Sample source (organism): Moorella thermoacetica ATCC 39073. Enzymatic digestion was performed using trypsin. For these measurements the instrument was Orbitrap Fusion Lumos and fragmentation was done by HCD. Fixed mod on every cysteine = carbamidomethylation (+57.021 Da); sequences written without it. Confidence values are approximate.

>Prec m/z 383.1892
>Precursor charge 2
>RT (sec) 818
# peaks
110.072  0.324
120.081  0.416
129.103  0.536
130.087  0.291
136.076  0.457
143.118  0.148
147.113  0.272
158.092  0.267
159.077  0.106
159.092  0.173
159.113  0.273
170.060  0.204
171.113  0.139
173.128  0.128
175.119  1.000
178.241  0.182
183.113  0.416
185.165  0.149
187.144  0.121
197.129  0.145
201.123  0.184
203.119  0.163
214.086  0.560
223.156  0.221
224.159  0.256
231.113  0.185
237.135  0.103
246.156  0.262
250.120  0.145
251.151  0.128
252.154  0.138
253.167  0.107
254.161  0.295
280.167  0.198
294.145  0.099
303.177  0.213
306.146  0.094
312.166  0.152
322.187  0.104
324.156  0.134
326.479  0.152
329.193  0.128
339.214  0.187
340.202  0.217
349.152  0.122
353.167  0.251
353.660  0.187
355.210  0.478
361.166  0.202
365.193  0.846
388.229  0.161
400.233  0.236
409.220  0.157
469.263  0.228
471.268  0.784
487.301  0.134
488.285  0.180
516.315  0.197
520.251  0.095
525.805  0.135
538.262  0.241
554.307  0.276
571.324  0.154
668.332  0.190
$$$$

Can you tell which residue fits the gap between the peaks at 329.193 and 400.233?
Difference 71.040, in line with alanine (A) (residue mass 71.037).

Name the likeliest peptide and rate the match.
{"FM[Oxidation]AAGPR": "99%"}

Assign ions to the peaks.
[(175.119, "y1+"), (329.193, "y3+"), (400.233, "y4+"), (471.268, "y5+"), (158.092, "y1-NH3+"), (254.161, "y2-H2O+"), (312.166, "y3-NH3+"), (554.307, "y6-CH4SO+"), (231.113, "b2-CH4SO+"), (120.081, "immonium F")]

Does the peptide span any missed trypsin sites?
Missed cleavages: none.

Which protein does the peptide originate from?
aspartate ammonia-lyase (Moth_1273, Q2RJ02), residues 295 to 301 (not unique: other genes encoding it, 1).